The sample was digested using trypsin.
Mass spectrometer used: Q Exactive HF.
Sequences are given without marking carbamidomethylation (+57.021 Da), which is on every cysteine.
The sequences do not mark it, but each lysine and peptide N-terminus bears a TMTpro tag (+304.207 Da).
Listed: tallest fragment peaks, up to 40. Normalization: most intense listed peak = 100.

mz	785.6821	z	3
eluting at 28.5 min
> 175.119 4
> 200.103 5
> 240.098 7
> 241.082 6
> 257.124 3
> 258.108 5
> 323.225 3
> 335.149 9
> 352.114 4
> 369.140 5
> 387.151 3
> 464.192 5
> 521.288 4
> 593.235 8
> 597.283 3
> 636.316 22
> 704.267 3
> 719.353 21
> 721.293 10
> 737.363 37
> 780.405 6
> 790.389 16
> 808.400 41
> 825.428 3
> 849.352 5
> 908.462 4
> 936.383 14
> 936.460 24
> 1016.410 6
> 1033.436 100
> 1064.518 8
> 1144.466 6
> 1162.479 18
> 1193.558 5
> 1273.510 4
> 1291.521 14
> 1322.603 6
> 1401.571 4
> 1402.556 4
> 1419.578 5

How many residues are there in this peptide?
Peptide length = 17 residues.

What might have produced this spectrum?
1. SEDTAQQEEPSQQEECR, 99%

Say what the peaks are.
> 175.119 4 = y1
> 200.103 5 = AQ internal
> 240.098 7 = QE-H2O internal
> 241.082 6 = unknown
> 257.124 3 = QQ internal
> 258.108 5 = QE internal
> 323.225 3 = unknown
> 335.149 9 = y2
> 352.114 4 = unknown
> 369.140 5 = QEE-H2O internal
> 387.151 3 = QEE internal
> 464.192 5 = y3
> 521.288 4 = b2
> 593.235 8 = y4
> 597.283 3 = unknown
> 636.316 22 = b3
> 704.267 3 = y5-NH3
> 719.353 21 = b4-H2O
> 721.293 10 = y5
> 737.363 37 = b4
> 780.405 6 = a5
> 790.389 16 = b5-H2O
> 808.400 41 = b5
> 825.428 3 = unknown
> 849.352 5 = y6
> 908.462 4 = a6
> 936.383 14 = y7
> 936.460 24 = b6
> 1016.410 6 = y8-NH3
> 1033.436 100 = y8
> 1064.518 8 = b7
> 1144.466 6 = y9-H2O
> 1162.479 18 = y9
> 1193.558 5 = b8
> 1273.510 4 = y10-H2O
> 1291.521 14 = y10
> 1322.603 6 = b9
> 1401.571 4 = y11-H2O
> 1402.556 4 = y11-NH3
> 1419.578 5 = y11

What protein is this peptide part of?
Zinc finger and SCAN domain containing 18 (Zscan18, D3ZCL4), residues 25 to 41.